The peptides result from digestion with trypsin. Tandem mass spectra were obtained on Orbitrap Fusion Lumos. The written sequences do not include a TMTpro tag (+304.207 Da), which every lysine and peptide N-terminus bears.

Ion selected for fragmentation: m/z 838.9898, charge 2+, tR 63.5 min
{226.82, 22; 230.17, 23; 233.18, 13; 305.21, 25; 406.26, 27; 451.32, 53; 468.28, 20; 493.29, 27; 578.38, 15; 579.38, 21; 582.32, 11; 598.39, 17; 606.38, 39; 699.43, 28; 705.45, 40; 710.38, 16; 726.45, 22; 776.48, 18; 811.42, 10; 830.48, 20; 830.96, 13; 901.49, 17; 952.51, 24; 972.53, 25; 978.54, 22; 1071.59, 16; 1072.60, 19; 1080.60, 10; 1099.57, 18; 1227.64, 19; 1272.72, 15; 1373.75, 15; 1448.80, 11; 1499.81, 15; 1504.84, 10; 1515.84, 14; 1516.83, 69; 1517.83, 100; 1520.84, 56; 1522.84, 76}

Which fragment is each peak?
305.21 whole tag
406.26 b1
451.32 y1
493.29 b2
578.38 a3
598.39 y2
606.38 b3
699.43 y3
705.45 b4
776.48 b5
830.48 prec-NH3++
901.49 y5
972.53 y6
978.54 b7
1071.59 y7
1072.60 y7 iso1

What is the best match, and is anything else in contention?
TSIVASDTFK (almost certain)
Another precursor seems to contribute: YNQELFQK/2 at m/z 839.47, with y2 579.38, b2 582.32, b3 710.38, y3 726.45, b5 952.51, b6 1099.57